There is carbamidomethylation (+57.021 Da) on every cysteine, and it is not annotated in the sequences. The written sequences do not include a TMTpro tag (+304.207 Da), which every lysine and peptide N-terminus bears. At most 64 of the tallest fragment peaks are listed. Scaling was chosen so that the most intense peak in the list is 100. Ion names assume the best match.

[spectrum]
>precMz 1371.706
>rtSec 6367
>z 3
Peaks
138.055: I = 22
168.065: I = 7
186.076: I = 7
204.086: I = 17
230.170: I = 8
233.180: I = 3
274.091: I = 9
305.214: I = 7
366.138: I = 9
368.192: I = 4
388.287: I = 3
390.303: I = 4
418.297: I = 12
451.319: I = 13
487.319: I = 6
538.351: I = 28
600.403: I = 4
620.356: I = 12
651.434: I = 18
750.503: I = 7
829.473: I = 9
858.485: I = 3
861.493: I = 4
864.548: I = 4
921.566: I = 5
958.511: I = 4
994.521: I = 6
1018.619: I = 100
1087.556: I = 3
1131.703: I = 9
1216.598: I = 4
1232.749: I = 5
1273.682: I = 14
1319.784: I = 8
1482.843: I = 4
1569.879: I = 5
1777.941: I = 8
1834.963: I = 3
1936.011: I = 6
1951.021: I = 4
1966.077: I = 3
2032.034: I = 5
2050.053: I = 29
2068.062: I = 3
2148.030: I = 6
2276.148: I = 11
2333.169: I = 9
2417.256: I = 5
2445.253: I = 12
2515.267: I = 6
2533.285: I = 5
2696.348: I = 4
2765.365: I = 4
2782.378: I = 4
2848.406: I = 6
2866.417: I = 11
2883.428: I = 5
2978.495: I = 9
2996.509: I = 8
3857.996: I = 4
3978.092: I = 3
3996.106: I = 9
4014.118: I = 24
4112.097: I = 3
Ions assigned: 1018.619 = y7, 2050.053 = b13-H3PO4, 538.351 = y2, 651.434 = y3, 451.319 = y1, 418.297 = b1, 2276.148 = b15-H3PO4, 1131.703 = y8, 829.473 = b5-H3PO4, 2333.169 = b16-H3PO4, 1319.784 = y10, 1777.941 = b10-H3PO4, 305.214 = intact tag, 750.503 = y4, 487.319 = b2-H3PO4, 2148.030 = b13, 1936.011 = b12-H3PO4, 2533.285 = b18-H3PO4, 1569.879 = y12, 921.566 = y6, 1232.749 = y9, 2696.348 = b19-H3PO4, 600.403 = b3-H3PO4, 390.303 = a1, 1216.598 = b8-H3PO4, 368.192 = internal-PGNV, 864.548 = y5, 861.493 = y14-H2O(2+), 1482.843 = y11, 958.511 = b6-H3PO4, 1834.963 = b11-H3PO4, 1087.556 = b7-H3PO4, 1966.077 = y16
Peptide candidates: {"IS(ph)LNDEEEEKGTNPEGLSYSTLPGNVISK": "high, 99%"}
Modifications: phosphorylation on S2; Chemical formula: C157[13C]21H290N37[15N]6O64P; Calculated mass: 4112.1024 Da; Intensity explained: 59%; Backbone bonds with an ion: 14 of 28; Protein match: Adhesion G protein-coupled receptor B3 (Adgrb3, D4A831); Position in protein: 1219-1247; Order not shown by the fragments: S2-N13, P14-L17

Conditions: Sample organism: Rattus norvegicus. The sample: material: hippocampus; time: aged (70 weeks old at start); extract: phosphopeptide enrichment; tmt mix: ethanol gavage and water gavage rats; fraction: 11. The proteins had been digested by trypsin. These spectra were measured on Q Exactive HF.